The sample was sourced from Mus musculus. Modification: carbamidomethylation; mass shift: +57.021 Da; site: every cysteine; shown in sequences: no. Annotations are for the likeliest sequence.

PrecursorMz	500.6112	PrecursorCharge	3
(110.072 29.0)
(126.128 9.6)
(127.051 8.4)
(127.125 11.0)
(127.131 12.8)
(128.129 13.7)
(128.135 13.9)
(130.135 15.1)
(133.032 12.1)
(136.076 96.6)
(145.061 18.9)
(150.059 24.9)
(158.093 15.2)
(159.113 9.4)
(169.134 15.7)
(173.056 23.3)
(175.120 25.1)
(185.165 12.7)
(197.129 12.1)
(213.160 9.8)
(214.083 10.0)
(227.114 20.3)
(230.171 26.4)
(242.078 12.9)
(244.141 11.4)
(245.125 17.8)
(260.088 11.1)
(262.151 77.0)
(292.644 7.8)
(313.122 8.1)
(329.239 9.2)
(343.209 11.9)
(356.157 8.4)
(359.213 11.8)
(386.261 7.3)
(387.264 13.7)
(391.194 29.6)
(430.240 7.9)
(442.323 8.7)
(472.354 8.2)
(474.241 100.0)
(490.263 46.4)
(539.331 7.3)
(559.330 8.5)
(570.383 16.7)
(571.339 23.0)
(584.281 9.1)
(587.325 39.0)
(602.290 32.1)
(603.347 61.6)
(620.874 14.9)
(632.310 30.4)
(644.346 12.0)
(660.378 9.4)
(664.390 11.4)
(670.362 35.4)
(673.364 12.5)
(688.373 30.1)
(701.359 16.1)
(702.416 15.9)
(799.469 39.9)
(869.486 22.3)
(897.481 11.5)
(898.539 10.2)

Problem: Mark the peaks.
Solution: 145.061 a2 | 158.093 y1-17 | 169.134 int(VP-28) | 173.056 b2 | 175.120 y1 | 185.165 int(VL-28) | 197.129 int(VP) | 213.160 int(VL) | 242.078 b3-18 | 244.141 y2-18 | 245.125 y2-17 | 260.088 b3 | 262.151 y2 | 292.644 b6-18^2 | 343.209 int(VSR) | 391.194 y3 | 430.240 int(SVSR) | 490.263 y4 | 571.339 y10^2 | 584.281 b6-18 | 602.290 b6 | 603.347 y5 | 620.874 y11^2 | 664.390 y12^2 | 673.364 a7 | 701.359 b7 | 702.416 y6 | 799.469 y7 | 869.486 a9 | 897.481 b9 | 898.539 y8

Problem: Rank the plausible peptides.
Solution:
1. N[Deamidated]GSVSRVPVLVESR | 99%

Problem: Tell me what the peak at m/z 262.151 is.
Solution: mz=262.151; ion=y2; description=the last 2 residues (SR), charge 1+

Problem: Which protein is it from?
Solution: Sulfhydryl oxidase 1 (Qsox1, Q8BND5), residues 246 to 259.